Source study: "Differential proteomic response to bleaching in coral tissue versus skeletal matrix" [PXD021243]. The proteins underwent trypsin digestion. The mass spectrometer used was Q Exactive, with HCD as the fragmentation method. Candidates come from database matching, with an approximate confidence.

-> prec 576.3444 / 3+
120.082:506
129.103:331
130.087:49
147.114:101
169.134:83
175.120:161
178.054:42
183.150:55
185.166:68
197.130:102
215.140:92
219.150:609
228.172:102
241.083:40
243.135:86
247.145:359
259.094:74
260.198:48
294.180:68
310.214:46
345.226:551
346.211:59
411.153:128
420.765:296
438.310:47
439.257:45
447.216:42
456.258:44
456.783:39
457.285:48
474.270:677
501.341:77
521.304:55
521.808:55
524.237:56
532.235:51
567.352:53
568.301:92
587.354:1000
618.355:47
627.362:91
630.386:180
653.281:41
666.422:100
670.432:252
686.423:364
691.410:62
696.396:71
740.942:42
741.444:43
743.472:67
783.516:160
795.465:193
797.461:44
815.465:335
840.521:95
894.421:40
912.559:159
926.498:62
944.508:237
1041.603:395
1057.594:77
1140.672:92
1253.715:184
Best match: YPLQLVVVEVKAPGSK
Chance of being right: 90%
Matched intensity: 30%
Precursor neutral mass: 1726.011 Da
Matched peaks: y1-H2O+ at 129.103 | y1-NH3+ at 130.087 | y1+ at 147.114 | y6++ at 294.180 | a3+ at 346.211 | y6+ at 587.354 | y7+ at 686.423 | y8-H2O+ at 797.461 | y8+ at 815.465 | b8+ at 912.559 | b9+ at 1041.603 | b10+ at 1140.672